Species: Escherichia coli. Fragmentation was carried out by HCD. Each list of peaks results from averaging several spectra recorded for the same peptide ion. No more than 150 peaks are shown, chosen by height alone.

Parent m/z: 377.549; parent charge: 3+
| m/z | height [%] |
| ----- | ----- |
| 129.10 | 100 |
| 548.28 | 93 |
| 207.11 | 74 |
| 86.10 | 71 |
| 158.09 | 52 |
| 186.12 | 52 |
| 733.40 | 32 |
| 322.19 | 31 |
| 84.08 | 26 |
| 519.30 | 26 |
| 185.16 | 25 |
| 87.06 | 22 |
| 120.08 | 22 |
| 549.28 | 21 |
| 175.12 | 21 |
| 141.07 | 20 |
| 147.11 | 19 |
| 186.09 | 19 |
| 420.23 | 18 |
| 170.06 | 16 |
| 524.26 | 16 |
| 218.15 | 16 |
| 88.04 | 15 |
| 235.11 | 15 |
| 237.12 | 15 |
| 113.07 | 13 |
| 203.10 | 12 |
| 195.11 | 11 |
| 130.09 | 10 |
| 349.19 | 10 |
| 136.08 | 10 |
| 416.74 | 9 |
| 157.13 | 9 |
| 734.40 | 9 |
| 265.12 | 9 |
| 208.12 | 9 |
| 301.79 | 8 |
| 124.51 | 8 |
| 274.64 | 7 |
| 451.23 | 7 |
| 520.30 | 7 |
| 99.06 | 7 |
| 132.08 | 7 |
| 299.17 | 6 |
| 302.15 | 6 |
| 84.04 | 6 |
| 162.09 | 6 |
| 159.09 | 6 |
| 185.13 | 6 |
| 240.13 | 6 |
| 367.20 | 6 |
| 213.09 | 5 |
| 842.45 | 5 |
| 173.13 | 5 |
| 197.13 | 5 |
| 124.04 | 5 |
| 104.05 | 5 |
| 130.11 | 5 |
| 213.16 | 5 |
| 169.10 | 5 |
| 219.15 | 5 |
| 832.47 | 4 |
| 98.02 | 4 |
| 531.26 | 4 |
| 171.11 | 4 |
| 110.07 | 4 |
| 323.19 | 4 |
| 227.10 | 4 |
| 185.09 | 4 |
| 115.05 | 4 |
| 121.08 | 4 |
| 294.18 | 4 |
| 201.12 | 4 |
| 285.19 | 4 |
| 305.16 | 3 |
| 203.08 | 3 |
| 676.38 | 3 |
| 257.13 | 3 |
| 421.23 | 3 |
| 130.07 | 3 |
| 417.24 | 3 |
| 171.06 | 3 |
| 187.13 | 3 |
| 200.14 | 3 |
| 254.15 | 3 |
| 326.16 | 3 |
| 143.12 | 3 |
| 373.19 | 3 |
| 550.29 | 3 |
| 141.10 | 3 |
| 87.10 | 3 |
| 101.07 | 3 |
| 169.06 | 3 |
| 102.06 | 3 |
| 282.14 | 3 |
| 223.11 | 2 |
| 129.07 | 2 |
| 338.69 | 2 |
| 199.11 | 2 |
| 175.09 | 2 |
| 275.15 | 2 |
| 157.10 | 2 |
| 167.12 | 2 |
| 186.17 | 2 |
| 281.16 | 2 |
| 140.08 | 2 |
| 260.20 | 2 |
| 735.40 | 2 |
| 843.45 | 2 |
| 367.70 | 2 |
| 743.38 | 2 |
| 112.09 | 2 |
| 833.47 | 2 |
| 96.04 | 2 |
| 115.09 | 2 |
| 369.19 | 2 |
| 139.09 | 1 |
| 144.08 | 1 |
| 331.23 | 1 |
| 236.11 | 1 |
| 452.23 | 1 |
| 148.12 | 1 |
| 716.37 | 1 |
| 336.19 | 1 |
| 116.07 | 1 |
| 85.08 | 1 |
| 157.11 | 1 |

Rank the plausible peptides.
NALVGKPEFR [99%]

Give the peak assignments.
175.12 (y1), 322.19 (y2), 451.23 (y3), 548.28 (y4), 274.64 (y4++), 676.38 (y5), 338.69 (y5++), 733.40 (y6), 367.20 (y6++), 832.47 (y7), 416.74 (y7++), 186.09 (b2), 299.17 (b3), 157.11 (y1-H2O), 305.16 (y2-NH3), 531.26 (y4-NH3), 716.37 (y6-NH3), 169.06 (b2-NH3), 281.16 (b3-H2O), 282.14 (b3-NH3), 87.06 (a1), 158.09 (a2), 285.19 (int VGK), 84.04 (imm. E-H2O), 84.08 (imm. K-NH3), 86.10 (imm. L/I), 102.06 (imm. E), 112.09 (imm. R-NH3), 120.08 (imm. F), 85.08 (imm. K-NH3 M+1), 87.10 (imm. L/I M+1), 121.08 (imm. F M+1), 275.15 (y4++ M+1), 323.19 (y2 M+1), 367.70 (y6++ M+1), 417.24 (y7++ M+1), 452.23 (y3 M+1), 549.28 (y4 M+1), 550.29 (y4 M+2), 734.40 (y6 M+1), 735.40 (y6 M+2), 833.47 (y7 M+1)

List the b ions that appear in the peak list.
b2 and b3.

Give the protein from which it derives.
Intermembrane phospholipid transport system permease protein MlaE (mlaE, P64606), residues 29 to 38.

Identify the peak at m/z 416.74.
The peak at m/z 416.74 belongs to y7++, i.e. the last 7 residues (VGKPEFR), charge 2+.

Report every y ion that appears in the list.
y1, y2, y3, y4, y5, y6 and y7.